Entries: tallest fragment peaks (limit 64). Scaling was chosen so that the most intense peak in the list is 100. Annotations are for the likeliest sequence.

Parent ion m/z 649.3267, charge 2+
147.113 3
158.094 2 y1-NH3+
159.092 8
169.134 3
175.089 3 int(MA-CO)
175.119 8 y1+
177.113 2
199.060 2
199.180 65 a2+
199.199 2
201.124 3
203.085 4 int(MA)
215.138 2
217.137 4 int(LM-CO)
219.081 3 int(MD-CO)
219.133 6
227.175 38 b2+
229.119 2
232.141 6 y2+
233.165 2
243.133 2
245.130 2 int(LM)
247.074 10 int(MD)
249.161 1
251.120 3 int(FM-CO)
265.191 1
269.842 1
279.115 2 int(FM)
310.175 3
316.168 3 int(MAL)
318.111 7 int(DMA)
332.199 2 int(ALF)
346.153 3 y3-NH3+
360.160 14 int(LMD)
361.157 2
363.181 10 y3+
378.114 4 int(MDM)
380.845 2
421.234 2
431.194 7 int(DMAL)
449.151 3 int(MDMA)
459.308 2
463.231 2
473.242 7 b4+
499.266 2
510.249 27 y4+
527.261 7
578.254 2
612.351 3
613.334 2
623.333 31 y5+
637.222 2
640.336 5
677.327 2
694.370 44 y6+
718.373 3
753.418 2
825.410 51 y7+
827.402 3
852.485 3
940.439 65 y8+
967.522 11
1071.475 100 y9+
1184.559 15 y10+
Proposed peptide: LLMDMALFMGR
Certainty: confident, 99%
Mods: none
Molecular formula: C57H96N14O14S3
Calculated mass: 1296.6393 Da
Precursor error: -0.3 ppm
Explained intensity: 85%
Protein match: Nuclear pore complex protein Nup98-Nup96 (Nup98, P49793)
Protein positions: 1130-1140
Species: Rattus norvegicus
Order taken from the database: none

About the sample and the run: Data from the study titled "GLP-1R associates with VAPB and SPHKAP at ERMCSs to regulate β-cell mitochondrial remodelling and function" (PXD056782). The sample was sourced from Rattus norvegicus. Experimental condition: material: beta cell line (insulinoma cells); extract: anti-FLAG co-immunoprecipitate, on-bead tryptic digest. Digest: trypsin. Which instrument and fragmentation? Q Exactive and HCD.